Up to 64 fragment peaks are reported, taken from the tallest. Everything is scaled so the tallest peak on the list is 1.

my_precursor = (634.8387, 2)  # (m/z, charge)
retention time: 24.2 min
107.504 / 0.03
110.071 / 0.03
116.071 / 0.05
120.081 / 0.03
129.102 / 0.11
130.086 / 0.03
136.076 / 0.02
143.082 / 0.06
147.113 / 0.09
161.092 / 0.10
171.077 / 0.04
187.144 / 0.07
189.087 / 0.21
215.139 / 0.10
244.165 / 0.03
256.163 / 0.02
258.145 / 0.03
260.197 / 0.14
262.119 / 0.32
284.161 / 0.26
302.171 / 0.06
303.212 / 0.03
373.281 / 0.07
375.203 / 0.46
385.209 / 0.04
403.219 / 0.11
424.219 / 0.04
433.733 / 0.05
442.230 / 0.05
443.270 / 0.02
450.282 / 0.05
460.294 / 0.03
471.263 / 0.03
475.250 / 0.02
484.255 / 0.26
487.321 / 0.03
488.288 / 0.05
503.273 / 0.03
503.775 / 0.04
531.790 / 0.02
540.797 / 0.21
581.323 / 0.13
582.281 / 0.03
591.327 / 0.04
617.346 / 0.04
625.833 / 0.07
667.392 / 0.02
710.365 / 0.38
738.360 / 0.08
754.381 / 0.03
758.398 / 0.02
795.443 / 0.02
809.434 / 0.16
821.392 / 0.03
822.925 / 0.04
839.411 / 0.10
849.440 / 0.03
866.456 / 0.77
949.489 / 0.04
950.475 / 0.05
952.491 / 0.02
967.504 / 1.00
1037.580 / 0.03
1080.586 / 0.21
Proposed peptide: STITGVEMFRK 99%
Formula: C55H93N15O17S
Precursor mass error: +2.7 ppm
Protein match: Elongation factor Tu (tuf, F0RA37)
Position in protein: 255-265
Organism: Cellulophaga lytica
Cleavage: one end was not made by the enzyme
Stretches of unproven order: none
Annotation: 120.081 [immonium F] | 129.102 [y_1-H2O] | 130.086 [y_1-NH3] | 147.113 [y_1] | 161.092 [a_2] | 171.077 [b_2-H2O] | 187.144 [int. TI-CO] | 189.087 [b_2] | 215.139 [int. TI] | 258.145 [int. TGV] | 284.161 [b_3-H2O] | 302.171 [b_3] | 303.212 [y_2] | 385.209 [b_4-H2O] | 403.219 [b_4] | 433.733 [y_7++] | 442.230 [b_5-H2O] | 450.282 [y_3] | 475.250 [y_8-H2O++] | 484.255 [y_8++] | 531.790 [y_9-H2O++] | 540.797 [y_9++] | 581.323 [y_4] | 591.327 [y_10++] | 625.833 [p-H2O++] | 710.365 [y_5] | 809.434 [y_6] | 866.456 [y_7] | 949.489 [y_8-H2O] | 950.475 [y_8-NH3] | 967.504 [y_8] | 1080.586 [y_9]

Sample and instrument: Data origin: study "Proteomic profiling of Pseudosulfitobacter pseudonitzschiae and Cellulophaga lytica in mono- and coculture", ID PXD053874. The study's record names Cellulophaga lytica and Pseudosulfitobacter pseudonitzschiae. Conditions of this sample: material: cells from agar colonies; medium: RMAR agar (1.2% agar). Proteins were digested with trypsin. Instrument and fragmentation method: Orbitrap Exploris 480, HCD.